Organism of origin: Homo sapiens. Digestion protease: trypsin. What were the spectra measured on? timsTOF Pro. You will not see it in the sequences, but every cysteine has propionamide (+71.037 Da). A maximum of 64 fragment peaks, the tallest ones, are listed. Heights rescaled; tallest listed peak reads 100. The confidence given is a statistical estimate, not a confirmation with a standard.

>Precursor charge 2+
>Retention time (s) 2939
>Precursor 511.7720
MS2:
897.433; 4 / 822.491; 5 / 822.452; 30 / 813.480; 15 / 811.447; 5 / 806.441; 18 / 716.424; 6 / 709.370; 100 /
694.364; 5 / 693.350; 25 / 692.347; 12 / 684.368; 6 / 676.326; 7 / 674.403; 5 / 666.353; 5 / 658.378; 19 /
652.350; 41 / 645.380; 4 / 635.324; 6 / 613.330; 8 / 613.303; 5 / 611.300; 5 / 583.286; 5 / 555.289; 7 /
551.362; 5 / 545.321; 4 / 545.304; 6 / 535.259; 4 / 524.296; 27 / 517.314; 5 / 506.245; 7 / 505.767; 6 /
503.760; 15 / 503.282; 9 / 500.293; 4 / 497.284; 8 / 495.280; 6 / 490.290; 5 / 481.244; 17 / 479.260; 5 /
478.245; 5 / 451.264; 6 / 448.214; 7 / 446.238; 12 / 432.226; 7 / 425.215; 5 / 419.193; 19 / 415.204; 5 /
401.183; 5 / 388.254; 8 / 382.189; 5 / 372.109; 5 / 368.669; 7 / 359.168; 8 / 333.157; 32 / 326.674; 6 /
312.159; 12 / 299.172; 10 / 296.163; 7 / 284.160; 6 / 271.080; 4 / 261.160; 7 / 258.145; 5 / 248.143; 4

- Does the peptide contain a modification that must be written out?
  No, there is none to report.

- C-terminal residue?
  It is lysine (K).

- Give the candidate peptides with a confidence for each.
  EALGQFVMK
Assignment confidence: firm, 98%
Could also be: -

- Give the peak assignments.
  296.163  b_3-H2O
299.172  internal-LGQ
326.674  y_5++
333.157  internal-GQF
432.226  internal-GQFV
446.238  internal-LGQF
481.244  b_5-H2O
506.245  internal-QFVM
524.296  y_4
635.324  y_5-NH3
652.350  y_5
692.347  y_6-NH3
709.370  y_6
822.452  y_7

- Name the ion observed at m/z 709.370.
  The peak at m/z 709.370 comes from y_6, that is, the last 6 residues (GQFVMK), charge 1+.

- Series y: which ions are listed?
  y4, y5, y6 and y7.